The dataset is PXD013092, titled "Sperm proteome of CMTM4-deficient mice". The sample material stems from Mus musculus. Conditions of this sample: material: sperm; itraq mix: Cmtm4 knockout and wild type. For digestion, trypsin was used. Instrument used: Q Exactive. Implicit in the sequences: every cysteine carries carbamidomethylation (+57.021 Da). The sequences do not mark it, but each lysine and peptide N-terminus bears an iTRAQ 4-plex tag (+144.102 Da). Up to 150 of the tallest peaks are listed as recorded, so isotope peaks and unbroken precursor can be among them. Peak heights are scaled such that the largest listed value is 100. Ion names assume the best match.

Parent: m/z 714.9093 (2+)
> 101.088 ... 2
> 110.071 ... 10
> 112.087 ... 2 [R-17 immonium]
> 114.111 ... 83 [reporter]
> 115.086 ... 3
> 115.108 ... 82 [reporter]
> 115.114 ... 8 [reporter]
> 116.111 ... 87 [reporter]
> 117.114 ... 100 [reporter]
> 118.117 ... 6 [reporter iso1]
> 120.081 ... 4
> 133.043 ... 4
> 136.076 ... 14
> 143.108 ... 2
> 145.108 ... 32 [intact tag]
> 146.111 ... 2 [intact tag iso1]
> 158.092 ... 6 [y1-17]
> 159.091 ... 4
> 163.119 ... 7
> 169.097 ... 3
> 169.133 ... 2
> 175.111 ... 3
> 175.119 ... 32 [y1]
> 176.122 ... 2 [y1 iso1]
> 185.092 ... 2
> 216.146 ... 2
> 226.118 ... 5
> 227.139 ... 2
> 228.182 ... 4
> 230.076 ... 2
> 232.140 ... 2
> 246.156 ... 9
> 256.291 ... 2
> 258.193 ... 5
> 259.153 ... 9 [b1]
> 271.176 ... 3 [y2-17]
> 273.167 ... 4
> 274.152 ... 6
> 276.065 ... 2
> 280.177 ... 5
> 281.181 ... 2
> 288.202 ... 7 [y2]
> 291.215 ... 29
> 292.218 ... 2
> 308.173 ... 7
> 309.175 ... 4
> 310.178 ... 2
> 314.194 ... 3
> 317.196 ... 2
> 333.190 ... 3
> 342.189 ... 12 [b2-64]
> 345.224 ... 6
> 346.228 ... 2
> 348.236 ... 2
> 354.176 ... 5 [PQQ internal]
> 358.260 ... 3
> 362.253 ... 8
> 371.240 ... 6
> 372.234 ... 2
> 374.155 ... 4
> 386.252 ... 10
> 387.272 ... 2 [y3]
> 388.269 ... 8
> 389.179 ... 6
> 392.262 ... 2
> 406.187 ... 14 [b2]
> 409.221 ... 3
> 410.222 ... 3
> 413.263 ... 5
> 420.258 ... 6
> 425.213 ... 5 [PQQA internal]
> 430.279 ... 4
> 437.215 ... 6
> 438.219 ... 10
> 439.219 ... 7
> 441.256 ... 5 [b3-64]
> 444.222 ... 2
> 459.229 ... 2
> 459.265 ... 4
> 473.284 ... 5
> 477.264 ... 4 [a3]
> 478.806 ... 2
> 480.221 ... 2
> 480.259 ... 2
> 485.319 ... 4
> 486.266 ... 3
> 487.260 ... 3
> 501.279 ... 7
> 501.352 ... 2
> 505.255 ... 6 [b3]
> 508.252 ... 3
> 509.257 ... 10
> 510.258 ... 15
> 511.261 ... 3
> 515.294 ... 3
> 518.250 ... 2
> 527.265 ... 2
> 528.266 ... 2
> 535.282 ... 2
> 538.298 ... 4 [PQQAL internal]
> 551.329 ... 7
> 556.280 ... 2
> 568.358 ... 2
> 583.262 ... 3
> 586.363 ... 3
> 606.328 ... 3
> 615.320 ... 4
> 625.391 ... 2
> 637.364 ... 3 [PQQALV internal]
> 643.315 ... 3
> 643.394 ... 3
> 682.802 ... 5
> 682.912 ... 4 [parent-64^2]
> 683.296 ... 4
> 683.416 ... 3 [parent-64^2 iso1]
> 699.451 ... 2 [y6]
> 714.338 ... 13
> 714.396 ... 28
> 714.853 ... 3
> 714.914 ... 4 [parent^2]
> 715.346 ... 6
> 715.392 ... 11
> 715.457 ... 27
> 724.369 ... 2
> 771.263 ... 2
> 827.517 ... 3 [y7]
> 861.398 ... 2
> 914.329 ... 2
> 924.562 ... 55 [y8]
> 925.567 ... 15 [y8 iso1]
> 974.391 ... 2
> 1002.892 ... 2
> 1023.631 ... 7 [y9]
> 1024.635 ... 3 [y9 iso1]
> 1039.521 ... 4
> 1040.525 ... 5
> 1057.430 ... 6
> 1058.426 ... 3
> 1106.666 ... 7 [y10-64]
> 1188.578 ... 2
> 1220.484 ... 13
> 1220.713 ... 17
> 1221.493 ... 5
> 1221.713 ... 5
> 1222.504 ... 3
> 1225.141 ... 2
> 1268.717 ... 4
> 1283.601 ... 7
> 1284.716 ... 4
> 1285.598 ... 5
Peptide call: NM[Oxidation]VPQQALVIR (very strong)
Mods: oxidation on M2 | Chemical formula: C59[13C]3H109N18[15N]O17S | Precursor mass error: -0.0 ppm | Share of listed intensity explained: 52% | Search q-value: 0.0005 | Order not shown by the fragments: Q6-L8